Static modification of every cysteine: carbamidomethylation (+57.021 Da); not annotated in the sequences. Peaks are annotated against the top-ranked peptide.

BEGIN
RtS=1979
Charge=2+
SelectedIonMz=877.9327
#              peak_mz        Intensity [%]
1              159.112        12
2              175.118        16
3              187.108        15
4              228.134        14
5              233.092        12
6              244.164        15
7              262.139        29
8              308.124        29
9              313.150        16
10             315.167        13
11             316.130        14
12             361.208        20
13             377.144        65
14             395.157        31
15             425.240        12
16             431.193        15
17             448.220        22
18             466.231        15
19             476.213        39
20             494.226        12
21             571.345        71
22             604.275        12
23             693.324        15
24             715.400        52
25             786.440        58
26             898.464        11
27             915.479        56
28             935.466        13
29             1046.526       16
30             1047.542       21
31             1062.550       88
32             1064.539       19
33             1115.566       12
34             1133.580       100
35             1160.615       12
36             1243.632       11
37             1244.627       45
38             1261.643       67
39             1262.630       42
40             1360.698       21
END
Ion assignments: 262.139 (y2) | 361.208 (y3) | 571.345 (y5) | 715.400 (y7) | 786.440 (y8) | 915.479 (y9) | 1062.550 (y10) | 1133.580 (y11) | 1261.643 (y12) | 1360.698 (y13) | 308.124 (b3) | 395.157 (b4) | 494.226 (b5) | 693.324 (b7) | 1115.566 (y11-H2O) | 1243.632 (y12-H2O) | 1244.627 (y12-NH3) | 377.144 (b4-H2O) | 476.213 (b5-H2O) | 604.275 (b6-H2O) | 466.231 (a5) | 159.112 (int. SV-CO) | 187.108 (int. SV) | 228.134 (int. VQ) | 313.150 (int. AGSP) | 315.167 (int. SVQ) | 425.240 (int. PLVD)
Top candidate: SGYSVQAFEAGSPLVDK (0.99)
Modified residues: none; Calculated mass: 1753.8523 Da; Precursor mass error: -0.8 ppm; Intensity explained: 80%; Cleavages seen: 11 of 16

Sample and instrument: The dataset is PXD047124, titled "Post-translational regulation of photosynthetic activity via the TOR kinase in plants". Sample: Nicotiana benthamiana. Experimental condition: material: leaf; treatment: biotin labelling; time: 30 min; extract: streptavidin enrichment of biotinylated proteins. Protease used: trypsin. Recorded with HCD fragmentation (instrument: Q Exactive).